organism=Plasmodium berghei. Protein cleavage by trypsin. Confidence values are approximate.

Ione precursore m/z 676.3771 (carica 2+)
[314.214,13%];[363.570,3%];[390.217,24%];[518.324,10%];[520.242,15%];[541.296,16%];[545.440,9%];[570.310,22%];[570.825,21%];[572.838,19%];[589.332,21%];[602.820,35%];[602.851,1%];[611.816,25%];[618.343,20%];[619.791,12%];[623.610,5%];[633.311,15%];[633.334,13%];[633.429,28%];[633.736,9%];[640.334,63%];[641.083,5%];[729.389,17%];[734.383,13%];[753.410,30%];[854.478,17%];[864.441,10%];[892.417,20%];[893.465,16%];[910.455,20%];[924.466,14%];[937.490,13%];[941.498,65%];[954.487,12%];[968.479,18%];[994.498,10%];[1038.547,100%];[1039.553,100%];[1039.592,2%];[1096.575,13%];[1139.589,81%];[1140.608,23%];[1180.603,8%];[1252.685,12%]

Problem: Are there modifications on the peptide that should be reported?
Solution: Negative.

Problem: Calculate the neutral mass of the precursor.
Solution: M = (m/z − 1.00728) × 2 = 1350.740 Da.

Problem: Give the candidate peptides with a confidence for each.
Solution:
1. VITPSTISDKYK (confidence 0.99)

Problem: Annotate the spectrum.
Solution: 570.31 (y10^2) | 640.33 (y5) | 753.41 (y6) | 854.48 (y7) | 924.47 (y8-17) | 941.50 (y8) | 1038.55 (y9) | 1039.55 (y9 13C) | 1139.59 (y10) | 1252.69 (y11)

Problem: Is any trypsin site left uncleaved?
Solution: 1, namely after K10.

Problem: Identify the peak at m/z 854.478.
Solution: That peak, m/z 854.478, is y7: the last 7 residues (TISDKYK), charge 1+.